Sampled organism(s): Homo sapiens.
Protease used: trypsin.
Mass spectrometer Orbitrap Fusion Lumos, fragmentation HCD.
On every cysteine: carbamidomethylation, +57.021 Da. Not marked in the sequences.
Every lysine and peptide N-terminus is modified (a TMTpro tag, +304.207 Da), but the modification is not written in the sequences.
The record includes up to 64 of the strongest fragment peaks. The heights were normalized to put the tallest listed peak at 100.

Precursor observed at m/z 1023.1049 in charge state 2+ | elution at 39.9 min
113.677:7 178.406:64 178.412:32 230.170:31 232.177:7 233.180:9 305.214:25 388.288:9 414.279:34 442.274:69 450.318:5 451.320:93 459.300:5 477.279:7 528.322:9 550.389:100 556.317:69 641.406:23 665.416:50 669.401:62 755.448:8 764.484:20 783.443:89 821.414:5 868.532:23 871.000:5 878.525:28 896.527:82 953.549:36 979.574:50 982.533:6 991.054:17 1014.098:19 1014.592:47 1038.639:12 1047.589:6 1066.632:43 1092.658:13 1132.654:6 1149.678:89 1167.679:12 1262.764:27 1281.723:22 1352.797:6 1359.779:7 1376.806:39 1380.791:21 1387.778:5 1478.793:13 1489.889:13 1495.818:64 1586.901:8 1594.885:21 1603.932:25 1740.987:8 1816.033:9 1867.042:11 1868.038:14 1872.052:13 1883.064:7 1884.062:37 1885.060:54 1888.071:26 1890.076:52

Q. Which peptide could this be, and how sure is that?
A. HNINIGITNVDVK - confident, 99%

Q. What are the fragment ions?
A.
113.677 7 unassigned
178.406 64 unassigned
178.412 32 unassigned
230.170 31 unassigned
232.177 7 unassigned
233.180 9 unassigned
305.214 25 cleaved tag
388.288 9 unassigned
414.279 34 a1
442.274 69 b1
450.318 5 unassigned
451.320 93 y1
459.300 5 unassigned
477.279 7 b6^2
528.322 9 a2
550.389 100 y2
556.317 69 b2
641.406 23 a3
665.416 50 y3
669.401 62 b3
755.448 8 a4
764.484 20 y4
783.443 89 b4
821.414 5 unassigned
868.532 23 a5
871.000 5 unassigned
878.525 28 y5
896.527 82 b5
953.549 36 b6
979.574 50 y6
982.533 6 unassigned
991.054 17 unassigned
1014.098 19 parent-H2O^2
1014.592 47 parent-NH3^2
1038.639 12 a7
1047.589 6 unassigned
1066.632 43 b7
1092.658 13 y7
1132.654 6 y8-NH3
1149.678 89 y8
1167.679 12 b8
1262.764 27 y9
1281.723 22 b9
1352.797 6 a10
1359.779 7 y10-NH3
1376.806 39 y10
1380.791 21 b10
1387.778 5 unassigned
1478.793 13 b11-NH3
1489.889 13 y11
1495.818 64 b11
1586.901 8 y12-NH3
1594.885 21 b12
1603.932 25 y12
1740.987 8 unassigned
1816.033 9 unassigned
1867.042 11 unassigned
1868.038 14 unassigned
1872.052 13 unassigned
1883.064 7 unassigned
1884.062 37 unassigned
1885.060 54 unassigned
1888.071 26 unassigned
1890.076 52 unassigned

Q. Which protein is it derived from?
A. Choline/ethanolamine transporter FLVCR1 (FLVCR1, Q9Y5Y0), residues 518 to 530.

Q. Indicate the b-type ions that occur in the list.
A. b1, b2, b3, b4, b5, b6, b7, b8, b9, b10, b11 and b12.

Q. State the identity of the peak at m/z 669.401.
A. The ion observed at m/z 669.401 is b3. It represents the first 3 residues (HNI), charge 1+.

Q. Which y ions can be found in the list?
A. y1, y2, y3, y4, y5, y6, y7, y8, y9, y10, y11 and y12.